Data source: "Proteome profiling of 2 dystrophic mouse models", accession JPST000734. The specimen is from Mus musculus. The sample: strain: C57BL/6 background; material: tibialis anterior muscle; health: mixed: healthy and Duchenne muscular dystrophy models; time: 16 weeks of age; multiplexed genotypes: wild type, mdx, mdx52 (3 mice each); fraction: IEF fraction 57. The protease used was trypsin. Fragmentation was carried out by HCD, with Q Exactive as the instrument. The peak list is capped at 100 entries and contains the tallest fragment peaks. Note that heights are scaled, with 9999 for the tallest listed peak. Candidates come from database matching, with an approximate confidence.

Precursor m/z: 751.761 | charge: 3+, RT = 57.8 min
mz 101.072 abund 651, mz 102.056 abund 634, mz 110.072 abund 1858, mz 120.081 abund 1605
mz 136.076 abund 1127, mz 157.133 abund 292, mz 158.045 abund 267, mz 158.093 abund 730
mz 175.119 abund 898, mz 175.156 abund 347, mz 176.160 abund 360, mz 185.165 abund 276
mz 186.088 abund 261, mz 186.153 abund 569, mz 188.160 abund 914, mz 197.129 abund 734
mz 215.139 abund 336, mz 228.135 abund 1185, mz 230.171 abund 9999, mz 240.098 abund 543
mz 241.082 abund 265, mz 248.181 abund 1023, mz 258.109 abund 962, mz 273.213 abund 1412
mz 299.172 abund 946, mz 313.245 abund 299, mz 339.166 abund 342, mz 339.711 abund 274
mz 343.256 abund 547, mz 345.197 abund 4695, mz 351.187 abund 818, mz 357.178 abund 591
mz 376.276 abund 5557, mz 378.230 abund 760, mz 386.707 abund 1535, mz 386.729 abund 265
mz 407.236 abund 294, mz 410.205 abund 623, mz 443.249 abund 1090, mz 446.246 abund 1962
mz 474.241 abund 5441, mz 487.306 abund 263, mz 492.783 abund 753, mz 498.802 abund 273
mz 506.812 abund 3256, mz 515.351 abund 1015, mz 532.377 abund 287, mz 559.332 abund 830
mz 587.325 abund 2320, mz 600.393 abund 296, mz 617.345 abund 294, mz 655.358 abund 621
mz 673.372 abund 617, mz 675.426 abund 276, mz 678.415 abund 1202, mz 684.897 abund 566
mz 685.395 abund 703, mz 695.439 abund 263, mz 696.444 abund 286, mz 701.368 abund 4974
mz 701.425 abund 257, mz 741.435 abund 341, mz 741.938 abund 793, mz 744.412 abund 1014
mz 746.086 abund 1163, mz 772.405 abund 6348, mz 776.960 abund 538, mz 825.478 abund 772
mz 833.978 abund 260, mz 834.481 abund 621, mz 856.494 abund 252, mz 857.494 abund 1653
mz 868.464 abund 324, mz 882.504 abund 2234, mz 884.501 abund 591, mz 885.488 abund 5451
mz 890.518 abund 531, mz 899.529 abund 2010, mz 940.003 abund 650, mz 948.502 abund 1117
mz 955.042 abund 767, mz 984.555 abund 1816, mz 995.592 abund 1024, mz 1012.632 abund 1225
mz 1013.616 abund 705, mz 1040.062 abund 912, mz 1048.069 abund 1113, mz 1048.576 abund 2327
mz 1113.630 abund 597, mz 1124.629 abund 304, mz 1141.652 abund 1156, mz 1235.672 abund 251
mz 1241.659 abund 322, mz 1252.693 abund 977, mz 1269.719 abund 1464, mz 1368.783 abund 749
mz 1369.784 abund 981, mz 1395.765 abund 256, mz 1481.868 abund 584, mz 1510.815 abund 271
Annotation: 376.276 y1, 532.377 y2, 695.439 y3, 899.529 y5, 506.812 y6++, 1141.652 y7, 1269.719 y8, 1368.783 y9, 684.897 y9++, 1481.868 y10, 741.435 y10++, 776.960 y11++, 833.978 y12++, 890.518 y13++, 955.042 y14++, 345.197 b1, 474.241 b2, 587.325 b3, 701.368 b4, 772.405 b5, 885.488 b6, 984.555 b7, 1241.659 b9, 515.351 y2-NH3, 678.415 y3-NH3, 339.711 y3-NH3++, 825.478 y4-NH3, 882.504 y5-NH3, 995.592 y6-NH3, 1124.629 y7-NH3, 1252.693 y8-NH3, 868.464 b6-NH3, 446.246 a2, 559.332 a3, 673.372 a4, 744.412 a5, 857.494 a6, 746.086 precursor-NH3+++, 158.093 internal-NA-CO, 186.088 internal-NA, 228.135 internal-IN, 240.098 internal-QE-H2O, 258.109 internal-QE, 299.172 internal-INA, 339.166 internal-EIN-H2O, 357.178 internal-EIN, 101.072 Q immonium, 102.056 E immonium, 120.081 F immonium, 136.076 Y immonium, 230.171 intact tag, 685.395 y9++ M+1, 1369.784 y9 M+1
Best candidate: (tmt)-DEINALVQELGFYRK(tmt)
Certainty: 99%
Not ruled out: nothing close
Mods: a TMT 6/10/11-plex tag on the N-terminus and a TMT 6/10/11-plex tag on K15; Chemical formula: C97[13C]8H167N23[15N]2O29; Calculated mass: 2252.2571 Da; Explained intensity: 74%; Bond coverage: 13 of 14; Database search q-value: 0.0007; Taxon: Mus musculus; Observed mass: 2252.261 Da; Stretches of unproven order: G11-F12